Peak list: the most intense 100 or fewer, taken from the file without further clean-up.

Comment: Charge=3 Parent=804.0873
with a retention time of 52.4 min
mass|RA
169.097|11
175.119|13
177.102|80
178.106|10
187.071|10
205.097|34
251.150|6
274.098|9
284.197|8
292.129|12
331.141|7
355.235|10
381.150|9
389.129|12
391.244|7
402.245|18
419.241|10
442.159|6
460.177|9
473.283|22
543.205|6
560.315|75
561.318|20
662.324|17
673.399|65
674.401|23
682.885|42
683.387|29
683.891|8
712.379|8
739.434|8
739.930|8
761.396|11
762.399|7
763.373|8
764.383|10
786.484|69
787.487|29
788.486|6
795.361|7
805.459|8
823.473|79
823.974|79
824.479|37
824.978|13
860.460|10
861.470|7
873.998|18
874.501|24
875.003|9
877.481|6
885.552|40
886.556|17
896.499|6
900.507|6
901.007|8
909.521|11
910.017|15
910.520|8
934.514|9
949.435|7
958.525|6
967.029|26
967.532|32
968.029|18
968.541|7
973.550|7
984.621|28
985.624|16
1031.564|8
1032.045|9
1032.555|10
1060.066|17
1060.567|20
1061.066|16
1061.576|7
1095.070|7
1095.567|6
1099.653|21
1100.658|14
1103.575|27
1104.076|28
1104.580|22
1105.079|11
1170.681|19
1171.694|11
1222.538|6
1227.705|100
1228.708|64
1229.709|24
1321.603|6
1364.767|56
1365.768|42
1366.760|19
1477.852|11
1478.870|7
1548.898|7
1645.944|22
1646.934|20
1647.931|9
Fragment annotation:
175.119,y1 +R
402.245,y4 +GVA
473.283,y5 +A
560.315,y6 +S
673.399,y7 +I
786.484,y8 +L
885.552,y9 +V
984.621,y10 +V
1099.653,y11 +D
1170.681,y12 +A
1227.705,y13 +G
1364.767,y14 +H
682.885,y14²⁺
1477.852,y15 +L
739.434,y15²⁺
1548.898,y16 +A
1645.944,y17 +P
823.473,y17²⁺
873.998,y18²⁺ +T
909.521,y19²⁺ +A
967.029,y20²⁺ +D
1060.066,y22²⁺ +GE
1103.575,y23²⁺ +S
205.097,b2 +GF
292.129,b3 +S
900.507,y19-H2O²⁺
901.007,y19-NH3²⁺
958.525,y20-NH3²⁺
331.141,b4-H2O
1222.538,b13-H2O
177.102,a2
169.097,internal-PA
187.071,internal-GE
251.150,internal-LH
381.150,internal-HGAD
389.129,internal-SGED
419.241,internal-PALH
178.106,a2 M+1
561.318,y6 M+1
674.401,y7 M+1
683.387,y14²⁺ M+1
683.891,y14²⁺ M+2
739.930,y15²⁺ M+1
787.487,y8 M+1
788.486,y8 M+2
823.974,y17²⁺ M+1
824.479,y17²⁺ M+2
824.978,y17²⁺ M+3
874.501,y18²⁺ M+1
875.003,y18²⁺ M+2
886.556,y9 M+1
910.017,y19²⁺ M+1
910.520,y19²⁺ M+2
967.532,y20²⁺ M+1
968.029,y20²⁺ M+2
985.624,y10 M+1
1060.567,y22²⁺ M+1
1061.066,y22²⁺ M+2
1061.576,y22²⁺ M+3
1100.658,y11 M+1
1104.076,y23²⁺ M+1
1104.580,y23²⁺ M+2
1105.079,y23²⁺ M+3
1171.694,y12 M+1
1228.708,y13 M+1
1229.709,y13 M+2
1365.768,y14 M+1
1366.760,y14 M+2
1646.934,y17 M+1
1647.931,y17 M+2
Matches:
* GFSGEDATPALHGADVVLISAGVAR [99%]
Formula: C105H168N30O35 | Calculated monoisotopic mass: 2409.2288 Da | Precursor error: +4.7 ppm | Matched intensity: 88% | Bonds covered: 20 of 24 | Neutral mass: 2409.240 Da

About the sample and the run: The proteins underwent trypsin digestion. Tandem mass spectra were obtained on Q Exactive HF by means of HCD fragmentation.